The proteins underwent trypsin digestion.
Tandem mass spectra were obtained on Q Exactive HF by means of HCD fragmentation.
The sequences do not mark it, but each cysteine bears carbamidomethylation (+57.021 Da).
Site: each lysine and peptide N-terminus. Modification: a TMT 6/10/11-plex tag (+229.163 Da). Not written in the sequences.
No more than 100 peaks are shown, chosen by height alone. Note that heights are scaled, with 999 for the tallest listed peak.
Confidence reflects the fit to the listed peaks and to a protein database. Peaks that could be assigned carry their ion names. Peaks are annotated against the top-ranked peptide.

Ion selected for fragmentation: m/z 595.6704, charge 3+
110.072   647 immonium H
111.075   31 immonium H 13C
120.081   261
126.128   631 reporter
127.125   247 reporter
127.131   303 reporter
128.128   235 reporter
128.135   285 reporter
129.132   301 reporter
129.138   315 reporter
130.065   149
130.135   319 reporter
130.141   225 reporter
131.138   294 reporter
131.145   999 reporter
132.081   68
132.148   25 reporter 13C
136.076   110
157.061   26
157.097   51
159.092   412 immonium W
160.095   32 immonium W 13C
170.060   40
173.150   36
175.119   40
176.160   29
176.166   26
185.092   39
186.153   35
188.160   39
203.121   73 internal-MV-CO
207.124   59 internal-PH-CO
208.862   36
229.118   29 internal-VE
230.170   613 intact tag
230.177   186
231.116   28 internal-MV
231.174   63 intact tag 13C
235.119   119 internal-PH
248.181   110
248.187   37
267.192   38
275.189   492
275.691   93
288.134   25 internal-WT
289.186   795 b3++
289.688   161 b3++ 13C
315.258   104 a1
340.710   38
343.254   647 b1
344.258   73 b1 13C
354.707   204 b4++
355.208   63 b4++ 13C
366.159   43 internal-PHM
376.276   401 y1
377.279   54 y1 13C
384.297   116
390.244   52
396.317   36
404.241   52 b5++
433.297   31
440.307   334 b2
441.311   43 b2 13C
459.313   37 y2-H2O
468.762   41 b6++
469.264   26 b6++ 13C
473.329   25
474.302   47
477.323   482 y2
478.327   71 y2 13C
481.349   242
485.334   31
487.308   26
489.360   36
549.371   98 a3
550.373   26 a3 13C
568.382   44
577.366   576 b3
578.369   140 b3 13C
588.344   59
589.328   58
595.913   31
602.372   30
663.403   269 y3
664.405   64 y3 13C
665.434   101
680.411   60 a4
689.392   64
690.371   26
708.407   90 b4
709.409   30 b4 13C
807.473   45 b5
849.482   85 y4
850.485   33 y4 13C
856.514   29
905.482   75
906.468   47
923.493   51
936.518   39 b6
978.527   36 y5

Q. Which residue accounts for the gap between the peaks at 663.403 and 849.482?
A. Observed 186.079, residue mass 186.079, matched to tryptophan (W).

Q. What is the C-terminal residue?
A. Lysine, K.

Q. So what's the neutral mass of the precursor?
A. By the relation M = (m/z − 1.00728) × 3, M is 1783.989 Da.

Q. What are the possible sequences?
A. LPHMVEWWTK (99%)

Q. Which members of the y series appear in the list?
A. y1, y2, y3, y4 and y5.

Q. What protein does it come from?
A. 7-methylguanosine phosphate-specific 5'-nucleotidase (NT5C3B, Q969T7), residues 99 to 108.

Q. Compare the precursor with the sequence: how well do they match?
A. The m/z calculates to 595.6689, so the error is +2.5 ppm.